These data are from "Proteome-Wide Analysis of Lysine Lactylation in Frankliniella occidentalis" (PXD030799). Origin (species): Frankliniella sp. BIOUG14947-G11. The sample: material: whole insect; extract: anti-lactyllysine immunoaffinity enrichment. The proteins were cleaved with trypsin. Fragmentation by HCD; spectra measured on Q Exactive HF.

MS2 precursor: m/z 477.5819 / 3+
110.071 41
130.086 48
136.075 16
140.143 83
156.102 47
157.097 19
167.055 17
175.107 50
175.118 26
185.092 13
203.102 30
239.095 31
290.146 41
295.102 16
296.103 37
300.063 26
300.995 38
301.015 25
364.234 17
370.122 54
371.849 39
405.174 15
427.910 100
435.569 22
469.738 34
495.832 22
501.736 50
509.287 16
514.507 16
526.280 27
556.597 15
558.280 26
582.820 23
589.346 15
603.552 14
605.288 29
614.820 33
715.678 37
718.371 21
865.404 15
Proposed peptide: TTLLHM(+15.99)LK(+72.02)DDR
Confidence in the match: very likely
Not ruled out: none
Modifications: oxidation on M6 and lactylation on K8
Chemical formula: C60H103N17O21S
Explained intensity: 39%
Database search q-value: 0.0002
Residues the ladder does not order: none
Interpreted peaks:
175.118,y1
290.146,y2
405.174,y3
605.288,y4
718.371,y5
865.404,y6
501.736,y7(2+)
558.280,y8(2+)
614.820,y9(2+)
203.102,b2
469.738,y7-CH4SO(2+)
526.280,y8-CH4SO(2+)
582.820,y9-CH4SO(2+)
185.092,b2-H2O
175.107,a2
364.234,internal-LLH
110.071,imm. H